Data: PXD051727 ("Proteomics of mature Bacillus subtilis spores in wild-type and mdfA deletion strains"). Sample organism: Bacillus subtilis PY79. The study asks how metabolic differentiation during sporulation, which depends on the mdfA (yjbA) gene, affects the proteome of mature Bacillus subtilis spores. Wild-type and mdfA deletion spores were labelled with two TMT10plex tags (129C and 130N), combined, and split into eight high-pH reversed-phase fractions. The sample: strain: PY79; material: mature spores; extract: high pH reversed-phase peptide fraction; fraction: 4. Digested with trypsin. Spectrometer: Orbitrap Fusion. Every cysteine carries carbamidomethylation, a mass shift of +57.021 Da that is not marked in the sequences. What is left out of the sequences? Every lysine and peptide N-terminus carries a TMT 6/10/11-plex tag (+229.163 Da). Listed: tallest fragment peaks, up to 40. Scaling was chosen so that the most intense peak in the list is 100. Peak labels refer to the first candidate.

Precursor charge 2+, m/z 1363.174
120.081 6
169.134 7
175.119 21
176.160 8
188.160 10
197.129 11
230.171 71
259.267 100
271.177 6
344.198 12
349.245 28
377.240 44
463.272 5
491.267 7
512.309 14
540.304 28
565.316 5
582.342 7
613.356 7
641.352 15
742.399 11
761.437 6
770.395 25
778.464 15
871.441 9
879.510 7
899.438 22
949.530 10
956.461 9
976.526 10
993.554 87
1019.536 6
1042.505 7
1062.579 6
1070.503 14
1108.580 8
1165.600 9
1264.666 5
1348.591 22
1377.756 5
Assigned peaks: immonium F at 120.081, internal-PV-CO at 169.134, y1 at 175.119, internal-PV at 197.129, tag ion at 230.171, y2-NH3 at 271.177, internal-PVF at 344.198, a1 at 349.245, b1 at 377.240, internal-PVFF at 491.267, a2 at 512.309, b2 at 540.304, y4-NH3 at 565.316, y4 at 582.342, a3 at 613.356, b3 at 641.352, a4 at 742.399, y6-NH3 at 761.437, b4 at 770.395, y6 at 778.464, a5 at 871.441, y7 at 879.510, b5 at 899.438, b6 at 956.461, y8-NH3 at 976.526, y8 at 993.554, a7 at 1042.505, b7 at 1070.503, y9 at 1108.580, y10 at 1165.600, y11 at 1264.666, b9 at 1348.591, y12 at 1377.756
First choice: FYTEEGNYDIVGN(deam)NTPVFFIR - very high
Modified residues: deamidation on N13
Monoisotopic mass: 2724.3274 Da
Explained intensity: 79%
From protein: Vegetative catalase (katA, P26901)
Observed mass: 2724.333 Da